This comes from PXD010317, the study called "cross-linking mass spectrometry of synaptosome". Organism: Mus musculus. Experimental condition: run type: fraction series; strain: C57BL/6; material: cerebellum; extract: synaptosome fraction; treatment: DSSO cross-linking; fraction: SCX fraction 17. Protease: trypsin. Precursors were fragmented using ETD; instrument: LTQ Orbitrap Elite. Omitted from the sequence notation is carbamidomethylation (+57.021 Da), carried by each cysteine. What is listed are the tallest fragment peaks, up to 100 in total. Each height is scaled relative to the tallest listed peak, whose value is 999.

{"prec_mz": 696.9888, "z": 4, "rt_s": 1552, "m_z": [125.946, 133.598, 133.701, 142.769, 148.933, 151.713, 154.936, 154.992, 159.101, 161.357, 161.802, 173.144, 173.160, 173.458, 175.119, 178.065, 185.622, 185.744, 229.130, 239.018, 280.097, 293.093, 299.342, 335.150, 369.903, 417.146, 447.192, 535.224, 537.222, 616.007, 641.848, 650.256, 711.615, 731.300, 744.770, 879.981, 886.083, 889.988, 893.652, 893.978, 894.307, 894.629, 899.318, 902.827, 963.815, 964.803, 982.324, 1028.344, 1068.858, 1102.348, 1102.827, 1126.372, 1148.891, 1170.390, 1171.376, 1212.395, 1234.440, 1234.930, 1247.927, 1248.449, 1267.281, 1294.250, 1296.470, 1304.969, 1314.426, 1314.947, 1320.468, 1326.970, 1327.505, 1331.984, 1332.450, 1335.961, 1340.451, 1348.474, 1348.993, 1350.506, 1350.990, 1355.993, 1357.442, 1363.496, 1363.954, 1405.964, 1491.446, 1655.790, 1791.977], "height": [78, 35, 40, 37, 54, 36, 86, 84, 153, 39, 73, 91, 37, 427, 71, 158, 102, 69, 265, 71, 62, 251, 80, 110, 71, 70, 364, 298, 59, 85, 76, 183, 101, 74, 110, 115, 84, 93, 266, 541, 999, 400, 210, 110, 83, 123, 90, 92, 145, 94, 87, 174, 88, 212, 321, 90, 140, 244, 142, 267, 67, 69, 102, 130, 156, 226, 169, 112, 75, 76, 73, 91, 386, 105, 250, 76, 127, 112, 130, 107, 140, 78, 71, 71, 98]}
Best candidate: CDLEDDCGDNSDESHCEM(ox)HQCR (0.90)
Formula: C101H153N35O48S5
Taxon: Mus musculus
Measured neutral mass: 2783.926 Da
Order taken from the database: L3-E4, D6-G8, D9-S11, D12-C16, M18-H19
Marked peaks: z1+ at 159.101 | y1+ at 175.119 | c1+ at 178.065 | c2+ at 293.093 | y2+ at 335.150 | z3+ at 447.192 | c4+ at 535.224 | c5+ at 650.256 | z5+ at 731.300 | z11++ at 744.770 | z14++ at 902.827 | c16++ at 963.815 | c8+ at 982.324 | c17++ at 1028.344 | z17++ at 1068.858 | z18++ at 1126.372 | c19++ at 1170.390 | c20++ at 1234.440 | z21++ at 1304.969 | c21++ at 1314.426